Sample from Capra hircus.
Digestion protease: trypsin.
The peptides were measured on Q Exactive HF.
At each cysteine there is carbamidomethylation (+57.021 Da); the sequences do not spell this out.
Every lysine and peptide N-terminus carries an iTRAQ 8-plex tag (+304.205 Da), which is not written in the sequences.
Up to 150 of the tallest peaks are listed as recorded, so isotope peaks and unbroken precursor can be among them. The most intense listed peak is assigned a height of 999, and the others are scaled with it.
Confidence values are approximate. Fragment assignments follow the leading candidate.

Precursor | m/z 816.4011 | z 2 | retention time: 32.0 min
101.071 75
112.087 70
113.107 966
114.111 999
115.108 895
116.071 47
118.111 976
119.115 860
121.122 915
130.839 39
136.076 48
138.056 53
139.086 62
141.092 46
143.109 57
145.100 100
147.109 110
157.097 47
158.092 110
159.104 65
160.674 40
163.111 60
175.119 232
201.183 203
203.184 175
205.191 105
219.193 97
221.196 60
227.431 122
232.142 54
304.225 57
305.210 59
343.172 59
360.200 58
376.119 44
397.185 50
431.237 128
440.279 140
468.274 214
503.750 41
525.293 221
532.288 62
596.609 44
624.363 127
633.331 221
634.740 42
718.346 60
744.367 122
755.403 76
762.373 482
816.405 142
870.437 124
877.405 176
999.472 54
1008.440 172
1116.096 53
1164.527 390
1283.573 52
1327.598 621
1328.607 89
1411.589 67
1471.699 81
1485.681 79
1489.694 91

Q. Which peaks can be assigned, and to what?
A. 175.119 = y1+ +R, 232.142 = y2+ +G, 360.200 = y3+ +Q, 431.237 = y4+ +A, 532.288 = y5+ +T, 633.331 = y6+ +T, 762.373 = y7+ +E, 877.405 = y8+ +D, 1008.440 = y9+ +M, 1164.527 = y11+ +GV, 468.274 = b1+ +Y, 525.293 = b2+ +G, 624.363 = b3+ +V, 755.403 = b4+ +M, 870.437 = b5+ +D, 999.472 = b6+ +E, 158.092 = y1-NH3+, 343.172 = y3-NH3+, 744.367 = y7-H2O+, 440.279 = a1+, 816.405 = precursor++, 157.097 = int(GV), 376.119 = int(MDE), 101.071 = immonium Q, 112.087 = immonium R-NH3, 136.076 = immonium Y, 305.210 = whole tag, 113.107 = reporter, 114.111 = reporter, 115.108 = reporter, 118.111 = reporter, 119.115 = reporter, 121.122 = reporter

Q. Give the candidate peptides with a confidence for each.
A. YGVMDETTAQGR, 0.99